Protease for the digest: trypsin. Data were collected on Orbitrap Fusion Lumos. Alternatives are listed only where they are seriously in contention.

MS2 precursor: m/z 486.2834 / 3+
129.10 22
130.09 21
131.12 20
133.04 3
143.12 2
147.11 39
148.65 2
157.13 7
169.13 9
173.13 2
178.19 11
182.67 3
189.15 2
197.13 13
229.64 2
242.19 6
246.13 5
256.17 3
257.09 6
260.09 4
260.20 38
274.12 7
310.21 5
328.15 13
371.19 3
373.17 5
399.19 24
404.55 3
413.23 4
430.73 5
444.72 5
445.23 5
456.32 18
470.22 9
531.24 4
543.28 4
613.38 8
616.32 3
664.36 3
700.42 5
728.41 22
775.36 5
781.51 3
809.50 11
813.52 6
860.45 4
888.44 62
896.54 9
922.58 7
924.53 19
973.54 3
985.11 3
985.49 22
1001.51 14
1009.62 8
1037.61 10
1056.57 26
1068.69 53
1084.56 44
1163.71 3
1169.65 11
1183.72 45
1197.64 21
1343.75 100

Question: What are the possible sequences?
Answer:
1) LC(cam)DVRPFLPVLK | 0.99

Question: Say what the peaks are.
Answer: 147.11: y1+ +K | 260.20: y2+ +L | 456.32: y4+ +PV | 813.52: y7+ +PFL | 1068.69: y9+ +VR | 1183.72: y10+ +D | 1343.75: y11+ +C(cam) | 274.12: b2+ +LC(cam) | 888.44: b7+ | 444.72: b7++ | 1001.51: b8+ +L | 1197.64: b10+ +PV | 129.10: y1-H2O+ | 130.09: y1-NH3+ | 242.19: y2-H2O+ | 246.13: a2+ | 860.45: a7+ | 169.13: int. PV-CO | 197.13: int. PV | 256.17: int. VR | 310.21: int. LPV | 133.04: imm. C(cam)